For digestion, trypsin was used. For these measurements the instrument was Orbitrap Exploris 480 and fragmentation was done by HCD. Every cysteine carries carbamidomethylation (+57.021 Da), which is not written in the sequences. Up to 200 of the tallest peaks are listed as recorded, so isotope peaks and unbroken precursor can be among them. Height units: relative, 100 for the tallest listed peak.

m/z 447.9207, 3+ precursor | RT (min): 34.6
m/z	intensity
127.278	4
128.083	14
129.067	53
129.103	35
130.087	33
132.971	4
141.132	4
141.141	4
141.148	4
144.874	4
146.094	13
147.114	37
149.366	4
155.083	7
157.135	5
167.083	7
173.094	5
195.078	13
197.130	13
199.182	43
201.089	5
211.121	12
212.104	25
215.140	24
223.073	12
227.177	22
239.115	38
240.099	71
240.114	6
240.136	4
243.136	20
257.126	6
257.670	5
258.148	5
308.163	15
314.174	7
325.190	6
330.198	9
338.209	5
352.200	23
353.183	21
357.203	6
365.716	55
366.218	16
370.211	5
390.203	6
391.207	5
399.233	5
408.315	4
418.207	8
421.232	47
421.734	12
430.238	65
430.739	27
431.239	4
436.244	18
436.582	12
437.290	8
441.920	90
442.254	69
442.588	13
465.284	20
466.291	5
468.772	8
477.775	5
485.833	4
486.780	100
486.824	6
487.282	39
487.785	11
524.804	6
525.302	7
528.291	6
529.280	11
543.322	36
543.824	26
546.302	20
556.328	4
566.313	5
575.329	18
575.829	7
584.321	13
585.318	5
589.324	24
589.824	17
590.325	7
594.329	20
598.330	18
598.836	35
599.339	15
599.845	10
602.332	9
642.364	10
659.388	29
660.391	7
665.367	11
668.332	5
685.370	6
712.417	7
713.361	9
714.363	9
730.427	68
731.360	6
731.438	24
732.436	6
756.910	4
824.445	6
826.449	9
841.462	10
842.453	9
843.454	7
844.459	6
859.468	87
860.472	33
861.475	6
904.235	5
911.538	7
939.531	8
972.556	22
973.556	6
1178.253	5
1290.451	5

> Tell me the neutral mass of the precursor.
Take the m/z, subtract 1.00728, multiply what remains by 3, and you get 1340.740 Da.

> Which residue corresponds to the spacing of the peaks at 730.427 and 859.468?
The difference is 129.041, which corresponds to glutamate (E), residue mass 129.043.

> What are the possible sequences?
1. QQLLEAIRNEK: near certain, 99%

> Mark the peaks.
y1-18 (129.103); y1-17 (130.087); y1 (147.114); internal EA-28 (173.094); internal LL-28 (199.182); internal EA (201.089); internal LE-28 (215.140); internal LL (227.177); b2-18 (239.115); b2-17 (240.099); internal LE (243.136); b2 (257.126); y2-18 (258.148); internal LEA (314.174); y5(2+) (330.198); b3-18 (352.200); b3-17 (353.183); y6-17(2+) (357.203); y6(2+) (365.716); y6(2+) iso1 (366.218); b3 (370.211); y3 (390.203); y7-18(2+) (421.232); y7-18(2+) iso1 (421.734); y7(2+) (430.238); y7(2+) iso1 (430.739); y7(2+) iso2 (431.239); precursor-18(3+) (441.920); precursor-18(3+) iso1 (442.254); precursor-18(3+) iso2 (442.588); b4-18 (465.284); b4-18 iso1 (466.291); y8-18(2+) (477.775); y8(2+) (486.780); y8(2+) iso1 (487.282); y8(2+) iso2 (487.785); b9-18(2+) (524.804); b9-18(2+) iso1 (525.302); y4-18 (528.291); y4-17 (529.280); y9(2+) (543.322); y9(2+) iso1 (543.824); y4 (546.302); b10-18(2+) (589.324); b10-18(2+) iso1 (589.824); b10-18(2+) iso2 (590.325); b5-18 (594.329); b10(2+) (598.330); y10-17(2+) (598.836); y10-17(2+) iso1 (599.339); y10-17(2+) iso2 (599.845); y5-17 (642.364); y5 (659.388); y5 iso1 (660.391); b6-18 (665.367); y6-18 (712.417); y6 (730.427); y7-18 (841.462); y7 (859.468); y7 iso1 (860.472); y7 iso2 (861.475); y8 (972.556); y8 iso1 (973.556)